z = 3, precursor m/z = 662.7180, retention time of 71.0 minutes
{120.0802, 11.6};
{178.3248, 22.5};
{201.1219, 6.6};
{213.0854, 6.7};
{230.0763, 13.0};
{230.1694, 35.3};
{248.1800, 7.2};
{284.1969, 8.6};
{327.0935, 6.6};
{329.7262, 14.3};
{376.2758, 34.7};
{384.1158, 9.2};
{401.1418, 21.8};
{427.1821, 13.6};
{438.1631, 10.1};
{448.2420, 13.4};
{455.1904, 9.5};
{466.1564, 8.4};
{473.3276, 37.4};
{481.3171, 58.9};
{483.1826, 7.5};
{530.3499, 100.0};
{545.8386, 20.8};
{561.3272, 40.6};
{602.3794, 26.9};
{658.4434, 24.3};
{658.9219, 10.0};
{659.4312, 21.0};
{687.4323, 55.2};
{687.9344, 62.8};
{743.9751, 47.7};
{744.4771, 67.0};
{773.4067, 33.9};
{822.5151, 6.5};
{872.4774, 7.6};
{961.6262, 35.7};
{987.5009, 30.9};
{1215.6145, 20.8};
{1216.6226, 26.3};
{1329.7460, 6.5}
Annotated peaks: 376.2758 = y1 +K[TMT6plex] | 961.6262 = y4 +PMK[TMT6plex] | 481.3171 = y4^2+ | 545.8386 = y5^2+ +E | 602.3794 = y6^2+ +L | 658.9219 = y7^2+ +L | 687.4323 = y8^2+ +G | 743.9751 = y9^2+ +I | 230.0763 = b2 +DN | 401.1418 = b4 +NG | 327.0935 = b3-NH3 | 384.1158 = b4-NH3 | 483.1826 = b5-NH3 | 284.1969 = int(IGL) | 230.1694 = whole tag | 687.9344 = y8^2+ isotope | 744.4771 = y9^2+ isotope
Possible peptides:
1. DNNGVIGLLEPMK[TMT6plex]K[TMT6plex] (prob. 0.99)
Modified residues: a TMT 6/10/11-plex tag on K13 and a TMT 6/10/11-plex tag on K14; Molecular formula: C82[13C]8H154N20[15N]2O25S; Calculated monoisotopic mass: 1985.1385 Da; Error: -3.2 ppm; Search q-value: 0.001; Taxon: Homo sapiens; Neutral mass: 1985.132 Da; Residues the ladder does not order: D1-N2, N3-G4, P11-K13

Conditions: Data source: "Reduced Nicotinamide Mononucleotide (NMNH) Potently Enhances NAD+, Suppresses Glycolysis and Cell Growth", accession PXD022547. The sample under study is from Homo sapiens. Sample details: material: cultured cells. Protein cleavage by trypsin. Peptides were fragmented with HCD and the spectra were recorded on Orbitrap Fusion Lumos.